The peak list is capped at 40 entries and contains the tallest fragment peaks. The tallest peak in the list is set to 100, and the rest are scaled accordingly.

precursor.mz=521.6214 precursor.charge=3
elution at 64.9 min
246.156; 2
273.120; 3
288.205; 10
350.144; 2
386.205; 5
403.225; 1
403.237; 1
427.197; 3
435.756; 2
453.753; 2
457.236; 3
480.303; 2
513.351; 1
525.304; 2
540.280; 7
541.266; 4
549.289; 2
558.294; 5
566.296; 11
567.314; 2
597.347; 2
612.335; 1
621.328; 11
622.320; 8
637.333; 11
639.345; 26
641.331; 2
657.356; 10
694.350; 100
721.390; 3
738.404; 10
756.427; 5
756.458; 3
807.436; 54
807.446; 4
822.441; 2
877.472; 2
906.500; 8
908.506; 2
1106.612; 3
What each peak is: 288.205 y_2; 403.225 y_3; 566.296 y_4; 637.333 y_5; 694.350 y_6; 807.436 y_7; 906.500 y_8; 453.753 y_8(2+); 1106.612 y_10; 273.120 b_3; 386.205 b_4; 457.236 b_5; 558.294 b_6; 657.356 b_7; 756.427 b_8; 540.280 b_6-18; 541.266 b_6-17; 639.345 b_7-18; 738.404 b_8-18; 908.506 b_10-18
Sequence: NTGIATVVLGAYDLR, 0.99
Mods: none
Formula: C69H115N19O22
Explained intensity: 83%
Cleavages seen: 11 of 14
Source protein: Azurocidin (AZU1, A0AAA9RU90)
Position in protein: 279-293
Neutral mass: 1561.842 Da

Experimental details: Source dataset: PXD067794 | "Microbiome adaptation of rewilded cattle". Species: Bos taurus. The study examines the gut microbiome of a herd of rewilded cattle foraging on forest plants, grasses and seaweeds, using metagenomics, metaproteomics and plant DNA sequencing. Faecal samples from one collection period were analysed by metaproteomics to see which forages are digested and how microbial functions look. Digestion: trypsin. Run on timsTOF Pro.